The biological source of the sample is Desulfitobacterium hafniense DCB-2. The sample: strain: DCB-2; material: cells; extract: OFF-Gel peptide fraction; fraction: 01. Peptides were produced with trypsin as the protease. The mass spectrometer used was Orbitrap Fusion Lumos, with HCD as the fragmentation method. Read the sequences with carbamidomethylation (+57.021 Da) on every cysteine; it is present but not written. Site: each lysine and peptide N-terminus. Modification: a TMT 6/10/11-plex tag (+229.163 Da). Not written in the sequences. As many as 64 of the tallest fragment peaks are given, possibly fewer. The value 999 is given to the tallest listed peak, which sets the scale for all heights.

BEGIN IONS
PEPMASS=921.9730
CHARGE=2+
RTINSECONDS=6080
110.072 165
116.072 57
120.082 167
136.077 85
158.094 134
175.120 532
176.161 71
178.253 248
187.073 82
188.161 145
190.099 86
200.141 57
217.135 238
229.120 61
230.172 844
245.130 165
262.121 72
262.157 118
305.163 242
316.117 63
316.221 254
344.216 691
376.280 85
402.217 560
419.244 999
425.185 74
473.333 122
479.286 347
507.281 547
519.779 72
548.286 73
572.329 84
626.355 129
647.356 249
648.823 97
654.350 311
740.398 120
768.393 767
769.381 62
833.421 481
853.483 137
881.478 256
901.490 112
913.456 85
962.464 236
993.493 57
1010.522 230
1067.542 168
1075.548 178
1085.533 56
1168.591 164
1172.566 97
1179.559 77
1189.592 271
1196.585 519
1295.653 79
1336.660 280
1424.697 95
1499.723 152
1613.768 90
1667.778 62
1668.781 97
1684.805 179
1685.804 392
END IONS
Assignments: y1 175.120, y3 419.244, y4 548.286, y5 647.356, y7 833.421, y8 962.464, y9 1075.548, y10 1189.592, y11 1336.660, y12 1499.723, b1 344.216, b2 507.281, b3 654.350, b4 768.393, b5 881.478, b6 1010.522, b7 1067.542, b8 1196.585, b9 1295.653, b10 1424.697, y1-NH3 158.094, y2-NH3 305.163, y3-NH3 402.217, y10-NH3 1172.566, b6-NH3 993.493, b8-NH3 1179.559, a1 316.221, a2 479.286, a3 626.355, a4 740.398, a5 853.483, a8 1168.591, parent-NH3++ 913.456, EG internal 187.073, PF-CO internal 217.135, EV internal 229.120, PF internal 245.130, FN internal 262.121, EGE internal 316.117, YFN internal 425.185, imm(F) 120.082, imm(Y) 136.077, tag ion 230.172
ID: NYFNIEGEVEPFR (0.99)
PTMs: only the fixed ones
Elemental formula: C82[13C]4H124N19[15N]O25
Theoretical neutral mass: 1841.9151 Da
Matched intensity: 82%
Cleavages seen: 11 of 12
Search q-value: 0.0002
Protein: Uroporphyrinogen-III decarboxylase-like protein (Dhaf_2640, B8FW54)
Protein positions: 40-52
Neutral mass: 1841.931 Da
Order not shown by the fragments: P11-F12